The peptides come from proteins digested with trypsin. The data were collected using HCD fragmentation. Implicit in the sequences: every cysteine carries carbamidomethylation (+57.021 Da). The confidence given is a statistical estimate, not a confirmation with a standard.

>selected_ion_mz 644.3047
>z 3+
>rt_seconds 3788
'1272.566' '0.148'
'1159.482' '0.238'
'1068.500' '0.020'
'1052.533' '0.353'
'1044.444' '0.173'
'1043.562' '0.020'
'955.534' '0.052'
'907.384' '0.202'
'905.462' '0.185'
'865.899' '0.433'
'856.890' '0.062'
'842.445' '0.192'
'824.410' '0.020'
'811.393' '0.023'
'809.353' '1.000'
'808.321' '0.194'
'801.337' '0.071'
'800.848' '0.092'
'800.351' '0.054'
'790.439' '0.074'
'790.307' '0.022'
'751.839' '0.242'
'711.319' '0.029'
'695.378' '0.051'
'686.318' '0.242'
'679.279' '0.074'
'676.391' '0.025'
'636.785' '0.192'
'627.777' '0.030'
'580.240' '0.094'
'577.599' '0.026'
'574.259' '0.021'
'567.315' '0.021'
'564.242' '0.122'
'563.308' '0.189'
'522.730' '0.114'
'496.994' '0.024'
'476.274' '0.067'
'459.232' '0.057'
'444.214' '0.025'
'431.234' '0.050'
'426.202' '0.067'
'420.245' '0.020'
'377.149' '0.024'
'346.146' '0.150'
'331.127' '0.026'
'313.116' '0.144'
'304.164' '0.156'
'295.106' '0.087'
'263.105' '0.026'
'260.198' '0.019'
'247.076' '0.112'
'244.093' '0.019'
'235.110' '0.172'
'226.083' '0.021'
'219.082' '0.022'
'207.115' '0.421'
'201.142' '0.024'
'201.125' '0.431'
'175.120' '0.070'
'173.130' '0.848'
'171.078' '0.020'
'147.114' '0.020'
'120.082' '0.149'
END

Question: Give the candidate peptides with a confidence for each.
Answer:
1. SLIN(deam)MVLDHVEDMEER [confident, 99%]

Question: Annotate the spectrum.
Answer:
- 173.130: a2
- 175.120: y1
- 201.125: b2
- 219.082: internal-N(deam)M-CO
- 247.076: internal-N(deam)M
- 304.164: y2
- 346.146: internal-N(deam)MV
- 459.232: internal-IN(deam)MV
- 522.730: y8^2+
- 564.242: y4
- 577.599: y14^3+
- 580.240: y9^2+
- 627.777: y10-H2O^2+
- 636.785: y10^2+
- 679.279: y5
- 686.318: y11^2+
- 751.839: y12^2+
- 790.307: y6-H2O
- 800.351: y13-H2O^2+
- 800.848: y13-NH3^2+
- 808.321: y6
- 809.353: y13^2+
- 856.890: y14-H2O^2+
- 865.899: y14^2+
- 907.384: y7
- 1044.444: y8
- 1159.482: y9
- 1272.566: y10